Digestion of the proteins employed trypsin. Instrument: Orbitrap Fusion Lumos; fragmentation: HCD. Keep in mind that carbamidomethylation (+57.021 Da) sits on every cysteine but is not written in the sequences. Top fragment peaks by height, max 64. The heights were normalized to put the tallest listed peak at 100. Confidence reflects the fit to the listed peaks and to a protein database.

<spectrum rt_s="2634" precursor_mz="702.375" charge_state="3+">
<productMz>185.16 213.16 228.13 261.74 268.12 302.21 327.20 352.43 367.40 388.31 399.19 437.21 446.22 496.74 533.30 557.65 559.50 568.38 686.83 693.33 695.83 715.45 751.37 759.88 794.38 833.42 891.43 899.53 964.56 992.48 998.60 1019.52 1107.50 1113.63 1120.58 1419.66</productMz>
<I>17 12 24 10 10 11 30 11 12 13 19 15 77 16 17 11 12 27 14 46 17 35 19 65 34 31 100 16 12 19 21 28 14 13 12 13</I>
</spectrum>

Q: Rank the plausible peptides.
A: KVLNIFPSVDTPTCATSVR (confident)

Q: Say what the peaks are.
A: internal-VL-CO = 185.16, internal-VL = 213.16, internal-LN = 228.13, internal-VLN = 327.20, internal-PSVD = 399.19, y8-H2O++ = 437.21, y8++ = 446.22, y9++ = 496.74, y5 = 533.30, b5 = 568.38, y13-H2O++ = 686.83, y6 = 693.33, y13++ = 695.83, b6 = 715.45, y7 = 794.38, y8 = 891.43, b8 = 899.53, y9 = 992.48, b9 = 998.60, y10 = 1107.50, b10 = 1113.63